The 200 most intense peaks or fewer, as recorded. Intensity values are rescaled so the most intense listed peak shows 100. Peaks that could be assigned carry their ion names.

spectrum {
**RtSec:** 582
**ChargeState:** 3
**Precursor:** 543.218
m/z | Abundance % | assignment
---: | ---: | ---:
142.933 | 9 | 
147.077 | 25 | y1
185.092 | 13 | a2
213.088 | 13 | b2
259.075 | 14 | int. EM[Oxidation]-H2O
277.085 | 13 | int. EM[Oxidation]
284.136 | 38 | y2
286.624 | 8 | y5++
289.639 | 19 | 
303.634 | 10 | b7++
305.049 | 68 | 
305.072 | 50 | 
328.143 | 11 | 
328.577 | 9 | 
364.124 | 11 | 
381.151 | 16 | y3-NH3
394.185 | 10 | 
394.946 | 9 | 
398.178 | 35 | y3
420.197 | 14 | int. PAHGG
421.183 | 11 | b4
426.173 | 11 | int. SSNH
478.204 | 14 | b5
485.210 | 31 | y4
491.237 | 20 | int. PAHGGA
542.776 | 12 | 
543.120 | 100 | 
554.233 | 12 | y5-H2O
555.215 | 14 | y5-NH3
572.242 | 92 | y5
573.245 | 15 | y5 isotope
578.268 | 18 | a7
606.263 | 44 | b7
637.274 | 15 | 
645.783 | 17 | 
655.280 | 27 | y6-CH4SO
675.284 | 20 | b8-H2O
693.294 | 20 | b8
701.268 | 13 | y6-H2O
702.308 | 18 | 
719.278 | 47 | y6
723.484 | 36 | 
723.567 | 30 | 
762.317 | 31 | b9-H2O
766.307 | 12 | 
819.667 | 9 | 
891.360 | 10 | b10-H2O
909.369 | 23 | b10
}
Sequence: DPAHGGASSEM[Oxidation]SSNHQ
ID confidence: near certain
Mods: oxidation on M11
Chemical formula: C62H94N22O28S
Explained intensity: 60%
Cleavages seen: 11 of 15
Observed mass: 1626.632 Da

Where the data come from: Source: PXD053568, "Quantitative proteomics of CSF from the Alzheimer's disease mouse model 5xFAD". The sample analysed here came from Mus musculus. Recorded for this sample: material: cerebrospinal fluid. Protease for the digest: trypsin. Fragment spectra were generated by HCD and measured on Q Exactive HF.